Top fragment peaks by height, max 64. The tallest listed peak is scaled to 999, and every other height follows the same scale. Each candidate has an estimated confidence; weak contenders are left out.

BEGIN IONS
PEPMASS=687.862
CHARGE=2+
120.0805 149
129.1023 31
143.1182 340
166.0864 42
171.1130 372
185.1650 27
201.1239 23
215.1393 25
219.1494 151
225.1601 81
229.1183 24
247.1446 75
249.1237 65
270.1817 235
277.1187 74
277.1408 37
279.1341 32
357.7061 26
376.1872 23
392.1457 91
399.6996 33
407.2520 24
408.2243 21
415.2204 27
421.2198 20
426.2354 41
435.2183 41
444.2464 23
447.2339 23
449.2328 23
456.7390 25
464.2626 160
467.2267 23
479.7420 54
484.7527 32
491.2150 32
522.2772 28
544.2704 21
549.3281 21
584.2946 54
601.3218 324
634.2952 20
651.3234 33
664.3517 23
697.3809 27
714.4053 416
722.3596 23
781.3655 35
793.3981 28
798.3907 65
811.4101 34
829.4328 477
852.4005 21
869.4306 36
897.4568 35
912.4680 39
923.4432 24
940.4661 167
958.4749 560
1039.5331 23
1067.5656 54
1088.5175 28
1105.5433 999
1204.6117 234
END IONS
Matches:
1. GIVFEDIHRAAF 0.99
Molecular formula: C64H95N17O17 | Bond coverage: 9 of 11 | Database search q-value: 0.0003 | Source protein: Peptidase M16 N-terminal domain-containing protein (ucr-2.3, Q9TZ33) | Location: 152-163 | Precursor neutral mass: 1373.709 Da
Annotation:
y(1)	166.0864
y(4)	464.2626
y(5)	601.3218
y(6)	714.4053
y(6)++	357.7061
y(7)	829.4328
y(7)++	415.2204
y(8)	958.4749
y(8)++	479.7420
y(9)	1105.5433
y(10)	1204.6117
b(2)	171.1130
b(3)	270.1817
b(9)	1067.5656
y(4)-NH3	447.2339
y(5)-NH3	584.2946
y(6)-NH3	697.3809
y(8)-H2O	940.4661
y(9)-NH3	1088.5175
y(9)-H2O++	544.2704
a(2)	143.1182
int(DI-CO)	201.1239
int(VF-CO)	219.1494
int(DI)	229.1183
int(VF)	247.1446
int(FE-CO)	249.1237
int(FE)	277.1187
int(VFE)	376.1872
int(FED)	392.1457
int(IHR)	407.2520
int(VFED)	491.2150
int(DIHR)	522.2772
immonium F	120.0805

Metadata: Source organism: Caenorhabditis elegans. Cleavage enzyme: chymotrypsin.